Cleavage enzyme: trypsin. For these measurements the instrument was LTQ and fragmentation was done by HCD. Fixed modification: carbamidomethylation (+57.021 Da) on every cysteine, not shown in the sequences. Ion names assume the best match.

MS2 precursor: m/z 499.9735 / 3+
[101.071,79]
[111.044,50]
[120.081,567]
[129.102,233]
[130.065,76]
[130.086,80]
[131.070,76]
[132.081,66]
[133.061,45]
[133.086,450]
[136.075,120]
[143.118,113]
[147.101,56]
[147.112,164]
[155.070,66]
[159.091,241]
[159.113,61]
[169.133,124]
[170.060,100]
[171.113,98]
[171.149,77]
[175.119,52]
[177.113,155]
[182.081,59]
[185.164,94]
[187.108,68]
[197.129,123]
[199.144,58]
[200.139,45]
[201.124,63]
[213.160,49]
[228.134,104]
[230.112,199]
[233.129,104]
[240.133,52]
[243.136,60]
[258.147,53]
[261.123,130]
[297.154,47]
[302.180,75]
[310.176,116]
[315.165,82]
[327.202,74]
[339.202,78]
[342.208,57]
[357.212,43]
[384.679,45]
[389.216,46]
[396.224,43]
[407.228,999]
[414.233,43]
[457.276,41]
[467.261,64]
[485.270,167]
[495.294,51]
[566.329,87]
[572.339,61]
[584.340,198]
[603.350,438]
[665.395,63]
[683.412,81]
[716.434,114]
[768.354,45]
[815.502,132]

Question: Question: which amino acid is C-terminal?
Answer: K, that is, lysine.

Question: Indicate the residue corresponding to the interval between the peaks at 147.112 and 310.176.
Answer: The match is tyrosine (Y): gap 163.064, residue mass 163.063.

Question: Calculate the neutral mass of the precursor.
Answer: The value is 1496.899 Da, the product of (m/z − 1.00728) and 3.

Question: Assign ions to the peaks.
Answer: [(147.112, "y1 +K"), (310.176, "y2 +Y"), (407.228, "y3 +P"), (603.350, "y5 +PV"), (302.180, "y5++"), (716.434, "y6 +I"), (815.502, "y7 +V"), (171.113, "b2 +VA"), (258.147, "b3 +S"), (357.212, "b4 +V"), (485.270, "b5 +Q"), (584.340, "b6 +V"), (683.412, "b7 +V"), (129.102, "y1-H2O"), (130.086, "y1-NH3"), (389.216, "y3-H2O"), (240.133, "b3-H2O"), (339.202, "b4-H2O"), (467.261, "b5-H2O"), (566.329, "b6-H2O"), (665.395, "b7-H2O"), (143.118, "a2"), (457.276, "a5"), (159.113, "internal SV-CO"), (169.133, "internal PV-CO"), (171.149, "internal VV-CO"), (185.164, "internal VI-CO"), (187.108, "internal SV"), (197.129, "internal PV"), (199.144, "internal VV"), (200.139, "internal VQ-CO"), (213.160, "internal VI"), (228.134, "internal VQ"), (233.129, "internal PY-CO"), (261.123, "internal PY"), (297.154, "internal SVQ-H2O"), (315.165, "internal SVQ"), (327.202, "internal VQV"), (414.233, "internal SVQV"), (101.071, "imm. Q"), (136.075, "imm. Y")]

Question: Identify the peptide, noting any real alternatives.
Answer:
#1 VASVQVVVIPVPYK, 0.99